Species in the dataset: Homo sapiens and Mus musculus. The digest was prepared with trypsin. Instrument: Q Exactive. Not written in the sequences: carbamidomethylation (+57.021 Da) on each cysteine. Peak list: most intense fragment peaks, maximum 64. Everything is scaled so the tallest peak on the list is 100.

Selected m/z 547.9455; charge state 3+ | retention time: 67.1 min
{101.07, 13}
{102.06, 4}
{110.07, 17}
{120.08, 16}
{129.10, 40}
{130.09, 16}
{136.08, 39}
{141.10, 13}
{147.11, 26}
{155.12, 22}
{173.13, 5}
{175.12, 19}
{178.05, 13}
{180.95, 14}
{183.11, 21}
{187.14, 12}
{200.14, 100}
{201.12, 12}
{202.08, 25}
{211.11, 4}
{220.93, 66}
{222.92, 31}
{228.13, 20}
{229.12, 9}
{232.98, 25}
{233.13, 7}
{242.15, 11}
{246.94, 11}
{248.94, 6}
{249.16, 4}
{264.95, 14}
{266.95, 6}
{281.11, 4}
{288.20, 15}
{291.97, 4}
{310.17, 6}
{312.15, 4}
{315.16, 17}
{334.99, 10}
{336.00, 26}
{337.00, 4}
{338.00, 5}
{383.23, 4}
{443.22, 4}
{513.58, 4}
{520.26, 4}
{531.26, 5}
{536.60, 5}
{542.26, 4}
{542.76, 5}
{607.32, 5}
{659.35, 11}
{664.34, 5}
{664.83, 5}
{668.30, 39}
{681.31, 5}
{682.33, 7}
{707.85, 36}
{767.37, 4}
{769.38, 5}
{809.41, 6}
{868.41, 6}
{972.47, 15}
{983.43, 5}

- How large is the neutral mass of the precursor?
  M = (m/z − 1.00728) × 3 = 1640.815 Da.

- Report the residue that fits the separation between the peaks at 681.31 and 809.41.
  Difference 128.10, in line with lysine (K) (residue mass 128.09).

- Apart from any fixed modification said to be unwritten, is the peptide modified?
  No reportable modification.

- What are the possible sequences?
  NISNLQYKEQNYK (99%)

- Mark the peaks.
  immonium Q	101.07
immonium E	102.06
y1-H2O	129.10
y1-NH3	130.09
immonium Y	136.08
y1	147.11
a2	200.14
b2-NH3	211.11
b2	228.13
y2	310.17
b3	315.16
int(SNLQ)	443.22
precursor-NH3^3+	542.26
y9^2+	607.32
y10^2+	664.34
y5	681.31
y11^2+	707.85
y6	809.41
y7	972.47

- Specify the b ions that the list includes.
  b2 and b3.